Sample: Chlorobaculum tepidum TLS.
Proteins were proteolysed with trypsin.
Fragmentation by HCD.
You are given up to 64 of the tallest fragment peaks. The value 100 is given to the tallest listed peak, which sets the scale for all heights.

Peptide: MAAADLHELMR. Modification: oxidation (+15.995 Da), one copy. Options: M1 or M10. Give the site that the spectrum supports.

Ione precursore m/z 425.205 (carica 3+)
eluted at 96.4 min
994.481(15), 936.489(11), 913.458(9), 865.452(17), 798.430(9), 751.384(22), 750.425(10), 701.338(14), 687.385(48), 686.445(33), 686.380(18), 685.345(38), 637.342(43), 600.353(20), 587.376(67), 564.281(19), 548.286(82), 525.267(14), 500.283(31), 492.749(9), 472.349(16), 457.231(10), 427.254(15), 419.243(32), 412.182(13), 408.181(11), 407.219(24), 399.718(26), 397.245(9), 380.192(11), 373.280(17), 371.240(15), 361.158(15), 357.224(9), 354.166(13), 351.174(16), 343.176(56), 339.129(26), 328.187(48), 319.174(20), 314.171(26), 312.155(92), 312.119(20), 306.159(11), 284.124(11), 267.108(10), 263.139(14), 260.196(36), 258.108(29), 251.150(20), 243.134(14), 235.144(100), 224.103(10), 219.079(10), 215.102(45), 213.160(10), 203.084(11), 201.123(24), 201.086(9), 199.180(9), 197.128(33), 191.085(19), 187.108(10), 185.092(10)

M1 bears the modification, and the peptide is M[+15.9949]AAADLHELMR. The observation of y5^2 at 343.176, y4 at 548.286 and y5 at 685.345 is consistent with M1 and inconsistent with M10.

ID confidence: 99%
Peak annotations: 191.085 is a2; 219.079 is b2; 258.108 is int. AAD; 306.159 is y2; 343.176 is y5^2; 361.158 is b4; 380.192 is int. LHE; 399.718 is y6^2; 412.182 is b5-CH4SO; 419.243 is y3; 457.231 is y7^2; 492.749 is y8^2; 525.267 is b6-CH4SO; 548.286 is y4; 685.345 is y5; 798.430 is y6; 913.458 is y7